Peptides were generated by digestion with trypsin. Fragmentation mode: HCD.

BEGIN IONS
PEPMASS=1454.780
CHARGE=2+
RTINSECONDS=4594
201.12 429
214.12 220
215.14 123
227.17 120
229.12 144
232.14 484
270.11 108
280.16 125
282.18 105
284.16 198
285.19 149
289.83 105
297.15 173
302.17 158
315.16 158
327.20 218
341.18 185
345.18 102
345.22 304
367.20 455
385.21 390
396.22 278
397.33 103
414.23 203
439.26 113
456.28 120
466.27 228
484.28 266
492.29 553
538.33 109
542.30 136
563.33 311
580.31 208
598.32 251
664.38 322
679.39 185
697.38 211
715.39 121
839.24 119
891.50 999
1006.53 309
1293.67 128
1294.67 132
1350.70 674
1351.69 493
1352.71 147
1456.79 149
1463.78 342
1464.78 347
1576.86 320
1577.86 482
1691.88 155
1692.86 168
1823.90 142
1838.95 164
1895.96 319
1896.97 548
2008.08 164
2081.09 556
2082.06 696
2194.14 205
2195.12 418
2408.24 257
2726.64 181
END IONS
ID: SLTTVGGVIGQGFDILGSTVDNLTAFLGR - secure, 99%
Modified residues: none
Calculated monoisotopic mass: 2907.5342 Da
Measured neutral mass: 2907.545 Da
Termini: one end was not made by the enzyme
Order taken from the database: S1-L2, T4-V8, G10-Q11, S18-V20, N22-L23, G28-R29
Ion assignments: 232.14 -> y2; 345.22 -> y3; 492.29 -> y4; 563.33 -> y5; 664.38 -> y6; 891.50 -> y8; 1006.53 -> y9; 1293.67 -> y12; 1350.70 -> y13; 1463.78 -> y14; 1576.86 -> y15; 1691.88 -> y16; 1838.95 -> y17; 1895.96 -> y18; 2081.09 -> y20; 2194.14 -> y21; 201.12 -> b2; 302.17 -> b3; 715.39 -> b8; 284.16 -> b3-18; 385.21 -> b4-18; 484.28 -> b5-18; 598.32 -> b7-18; 697.38 -> b8-18; 214.12 -> int. VGG; 215.14 -> int. LT; 227.17 -> int. IL; 229.12 -> int. DI; 315.16 -> int. TVGG; 327.20 -> int. GGVI; 1294.67 -> y12 isotope; 1464.78 -> y14 isotope; 1577.86 -> y15 isotope; 1896.97 -> y18 isotope